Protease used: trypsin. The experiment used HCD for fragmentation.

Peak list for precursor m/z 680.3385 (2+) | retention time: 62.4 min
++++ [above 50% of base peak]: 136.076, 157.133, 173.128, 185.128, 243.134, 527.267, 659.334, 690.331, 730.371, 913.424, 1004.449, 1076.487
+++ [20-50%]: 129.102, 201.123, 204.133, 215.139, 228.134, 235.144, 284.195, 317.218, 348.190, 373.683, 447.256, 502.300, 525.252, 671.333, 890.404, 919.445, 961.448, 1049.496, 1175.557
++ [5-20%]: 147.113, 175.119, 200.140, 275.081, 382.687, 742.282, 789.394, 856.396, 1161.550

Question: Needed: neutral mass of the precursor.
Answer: Taking the proton mass 1.00728 off the m/z and then multiplying by 2 gives 1358.662 Da.

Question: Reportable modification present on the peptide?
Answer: Yes, it bears carbamidomethylation on C5.

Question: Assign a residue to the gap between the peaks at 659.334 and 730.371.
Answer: With a residue mass of 71.037, alanine (A) matches the gap of 71.037.

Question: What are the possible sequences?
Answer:
1. ELINC(cam)APDVNSK - 90%

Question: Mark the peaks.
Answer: y_1 +K 147.113 | y_3 +NS 348.190 | y_4 +V 447.256 | y_6 +PD 659.334 | y_7 +A 730.371 | y_8 +C(cam) 890.404 | y_9 +N 1004.449 | b_2 +EL 243.134 | y_1-H2O 129.102 | a_2 215.139 | prec-H2O 2+ 671.333